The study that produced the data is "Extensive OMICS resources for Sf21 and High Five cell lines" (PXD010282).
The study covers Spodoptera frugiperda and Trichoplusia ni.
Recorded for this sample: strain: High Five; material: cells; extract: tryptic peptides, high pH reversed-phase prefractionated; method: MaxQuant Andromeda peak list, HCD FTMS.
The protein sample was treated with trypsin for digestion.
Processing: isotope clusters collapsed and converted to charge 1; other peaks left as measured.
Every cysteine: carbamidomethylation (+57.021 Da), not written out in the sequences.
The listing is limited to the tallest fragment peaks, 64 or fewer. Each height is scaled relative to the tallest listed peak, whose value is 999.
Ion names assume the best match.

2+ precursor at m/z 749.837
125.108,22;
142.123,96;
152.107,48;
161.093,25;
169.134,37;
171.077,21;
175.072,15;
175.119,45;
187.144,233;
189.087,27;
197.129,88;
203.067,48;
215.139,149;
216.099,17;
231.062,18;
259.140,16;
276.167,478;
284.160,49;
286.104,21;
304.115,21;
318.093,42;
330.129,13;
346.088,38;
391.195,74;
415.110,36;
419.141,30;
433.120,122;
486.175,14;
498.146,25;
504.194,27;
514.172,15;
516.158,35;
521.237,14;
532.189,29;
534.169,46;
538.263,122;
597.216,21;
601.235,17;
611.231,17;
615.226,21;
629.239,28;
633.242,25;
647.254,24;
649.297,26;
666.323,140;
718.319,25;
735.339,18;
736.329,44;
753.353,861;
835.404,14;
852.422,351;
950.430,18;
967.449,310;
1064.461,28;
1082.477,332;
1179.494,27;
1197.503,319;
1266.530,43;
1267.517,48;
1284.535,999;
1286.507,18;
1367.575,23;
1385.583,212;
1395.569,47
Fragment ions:
175.119 → y1 +R
276.167 → y2 +T
391.195 → y3 +D
538.263 → y4 +F
666.323 → y5 +Q
753.353 → y6 +S
852.422 → y7 +V
967.449 → y8 +D
1082.477 → y9 +D
1197.503 → y10 +D
1284.535 → y11 +S
1385.583 → y12 +T
215.139 → b2 +LT
647.254 → b6
259.140 → y2-NH3
521.237 → y4-NH3
649.297 → y5-NH3
735.339 → y6-H2O
736.329 → y6-NH3
950.430 → y8-NH3
1064.461 → y9-H2O
1179.494 → y10-H2O
1266.530 → y11-H2O
1267.517 → y11-NH3
1367.575 → y12-H2O
197.129 → b2-H2O
284.160 → b3-H2O
629.239 → b6-H2O
187.144 → a2
161.093 → int. TS-CO
171.077 → int. TS-H2O
175.072 → int. SD-CO
189.087 → int. TS
203.067 → int. SD
216.099 → int. SQ
231.062 → int. DD
286.104 → int. TSD-H2O
304.115 → int. TSD
318.093 → int. SDD
330.129 → int. DDV
346.088 → int. DDD
419.141 → int. TSDD
433.120 → int. SDDD
Candidate: LTSDDDVSQFDTR
Probability: 99%
Modifications: none; Elemental formula: C61H95N17O27; Intensity explained: 90%; Bond coverage: 12 of 12; Order not shown by the fragments: none